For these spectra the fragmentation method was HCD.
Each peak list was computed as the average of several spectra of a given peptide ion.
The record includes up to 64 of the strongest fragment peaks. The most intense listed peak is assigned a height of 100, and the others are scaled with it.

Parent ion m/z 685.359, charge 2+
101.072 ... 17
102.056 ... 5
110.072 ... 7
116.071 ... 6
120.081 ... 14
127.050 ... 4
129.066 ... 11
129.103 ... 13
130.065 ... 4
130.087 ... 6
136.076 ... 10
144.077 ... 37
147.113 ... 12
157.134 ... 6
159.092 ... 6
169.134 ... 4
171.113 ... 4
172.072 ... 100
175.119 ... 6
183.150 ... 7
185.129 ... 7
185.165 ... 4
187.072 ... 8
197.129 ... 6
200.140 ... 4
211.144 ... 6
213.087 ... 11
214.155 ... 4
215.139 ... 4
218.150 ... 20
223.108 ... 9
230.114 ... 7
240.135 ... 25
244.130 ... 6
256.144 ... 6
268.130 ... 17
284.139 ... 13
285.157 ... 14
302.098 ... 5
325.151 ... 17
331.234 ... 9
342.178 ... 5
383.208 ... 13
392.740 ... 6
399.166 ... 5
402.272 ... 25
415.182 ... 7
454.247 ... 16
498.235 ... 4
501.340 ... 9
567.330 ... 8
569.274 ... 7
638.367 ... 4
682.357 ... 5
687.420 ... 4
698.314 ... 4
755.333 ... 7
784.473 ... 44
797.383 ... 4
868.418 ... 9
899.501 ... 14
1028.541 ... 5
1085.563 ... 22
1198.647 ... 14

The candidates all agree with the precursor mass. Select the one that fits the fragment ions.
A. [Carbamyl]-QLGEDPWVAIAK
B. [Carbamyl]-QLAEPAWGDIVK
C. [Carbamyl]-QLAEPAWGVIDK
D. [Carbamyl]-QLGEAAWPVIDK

[Carbamyl]-QLGEDPWVAIAK (A).

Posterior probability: 99%
Matched peaks: [(172.072, "b1"), (784.473, "y7"), (144.077, "a1"), (402.272, "y4"), (1085.563, "y10"), (218.150, "y2"), (101.072, "immonium Q"), (268.130, "b2-NH3"), (325.151, "b3-NH3"), (454.247, "internal-PWVA"), (285.157, "b2"), (899.501, "y8"), (1198.647, "y11"), (284.139, "internal-PW"), (129.103, "y1-H2O"), (383.208, "internal-PWV"), (147.113, "y1"), (213.087, "internal-DP"), (501.340, "y5"), (331.234, "y3"), (567.330, "internal-PWVAI"), (187.072, "internal-GE"), (185.129, "internal-AI"), (415.182, "internal-LGED"), (256.144, "internal-PW-CO"), (130.087, "y1-NH3"), (159.092, "immonium W"), (157.134, "internal-AI-CO"), (392.740, "y7++"), (102.056, "immonium E"), (1028.541, "y9"), (342.178, "b3"), (399.166, "internal-DPW"), (302.098, "internal-GED"), (200.140, "y2-H2O"), (498.235, "internal-DPWV"), (171.113, "internal-LG"), (687.420, "y6"), (638.367, "internal-PWVAIA")]